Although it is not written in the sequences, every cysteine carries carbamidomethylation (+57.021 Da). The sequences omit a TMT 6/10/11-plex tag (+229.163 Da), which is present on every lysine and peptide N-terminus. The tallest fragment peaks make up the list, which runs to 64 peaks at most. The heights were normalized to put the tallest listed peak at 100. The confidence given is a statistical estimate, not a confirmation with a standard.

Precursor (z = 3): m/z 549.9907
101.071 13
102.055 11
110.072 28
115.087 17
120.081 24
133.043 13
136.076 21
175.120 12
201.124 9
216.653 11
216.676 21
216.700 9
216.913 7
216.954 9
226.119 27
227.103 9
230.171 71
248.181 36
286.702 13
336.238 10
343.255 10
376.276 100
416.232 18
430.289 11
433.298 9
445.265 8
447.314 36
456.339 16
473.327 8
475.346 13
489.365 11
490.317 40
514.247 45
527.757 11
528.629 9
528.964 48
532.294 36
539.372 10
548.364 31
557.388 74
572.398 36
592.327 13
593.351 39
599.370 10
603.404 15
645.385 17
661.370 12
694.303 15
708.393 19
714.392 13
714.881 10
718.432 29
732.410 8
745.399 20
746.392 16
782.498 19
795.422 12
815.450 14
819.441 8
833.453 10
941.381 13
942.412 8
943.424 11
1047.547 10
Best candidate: LLTPQASCTAK
Confidence: 0.99
Other possibilities: none in contention
Modifications: only the fixed ones
Molecular formula: C66[13C]8H128N16[15N]2O21S
Calculated monoisotopic mass: 1646.9431 Da
Error: +4.3 ppm
Explained intensity: 34%
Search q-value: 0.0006
Species: Rattus norvegicus
Neutral mass: 1646.950 Da
Peptide ends: one end was not made by the enzyme
Residues the ladder does not order: P4-Q5
Explained peaks: 101.071 -> Q immonium, 133.043 -> C(cam) immonium, 230.171 -> tag ion, 343.255 -> b1, 376.276 -> y1, 430.289 -> y2-17, 447.314 -> y2, 456.339 -> b2, 539.372 -> b3-18, 548.364 -> y3, 557.388 -> b3, 708.393 -> y4, 782.498 -> b5, 795.422 -> y5

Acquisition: This one is from Rattus norvegicus. Sample details: material: adenohypophysis; multiplexed conditions: negative control and GnRH (gonadorelin) treated. Cleaved with trypsin. Acquisition: HCD on Q Exactive HF.